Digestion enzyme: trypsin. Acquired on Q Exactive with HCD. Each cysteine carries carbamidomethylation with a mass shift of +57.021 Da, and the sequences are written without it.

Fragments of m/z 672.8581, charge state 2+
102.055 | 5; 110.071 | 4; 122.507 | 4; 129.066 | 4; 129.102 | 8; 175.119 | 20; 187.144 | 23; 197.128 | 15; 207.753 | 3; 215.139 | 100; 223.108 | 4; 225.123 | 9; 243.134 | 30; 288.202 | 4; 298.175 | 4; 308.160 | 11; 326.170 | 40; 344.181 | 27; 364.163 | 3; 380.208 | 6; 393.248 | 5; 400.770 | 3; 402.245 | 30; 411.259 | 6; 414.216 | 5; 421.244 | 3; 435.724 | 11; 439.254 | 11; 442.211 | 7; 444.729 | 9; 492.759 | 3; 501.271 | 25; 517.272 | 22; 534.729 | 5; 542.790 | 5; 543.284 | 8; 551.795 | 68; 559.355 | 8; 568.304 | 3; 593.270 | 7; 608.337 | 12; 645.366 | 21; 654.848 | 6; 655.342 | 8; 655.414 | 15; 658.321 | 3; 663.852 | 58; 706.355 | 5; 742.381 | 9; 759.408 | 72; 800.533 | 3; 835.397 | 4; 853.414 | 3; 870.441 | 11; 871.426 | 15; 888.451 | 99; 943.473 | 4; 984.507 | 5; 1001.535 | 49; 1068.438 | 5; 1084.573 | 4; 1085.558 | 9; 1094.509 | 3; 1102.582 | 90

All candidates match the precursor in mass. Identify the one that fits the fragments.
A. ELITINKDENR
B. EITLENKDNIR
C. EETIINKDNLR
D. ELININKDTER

Selected: B, EITLENKDNIR. Matched fragment ions of the b and y series: 7 for A, 17 for B, 9 for C and 5 for D.

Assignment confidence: 0.99
Interpreted peaks:
  102.06 a1
  175.12 y1
  215.14 a2
  225.12 b2-H2O
  243.13 b2
  288.20 y2
  326.17 b3-H2O
  344.18 b3
  380.21 y6(2+)
  402.25 y3
  435.72 y7-H2O(2+)
  439.25 b4-H2O
  444.73 y7(2+)
  492.76 y8-NH3(2+)
  501.27 y8(2+)
  517.27 y4
  542.79 y9-H2O(2+)
  543.28 y9-NH3(2+)
  551.80 y9(2+)
  608.34 y10(2+)
  645.37 y5
  663.85 p-H2O(2+)
  742.38 y6-NH3
  759.41 y6
  870.44 y7-H2O
  871.43 y7-NH3
  888.45 y7
  943.47 b8
  984.51 y8-NH3
  1001.54 y8
  1084.57 y9-H2O
  1085.56 y9-NH3
  1102.58 y9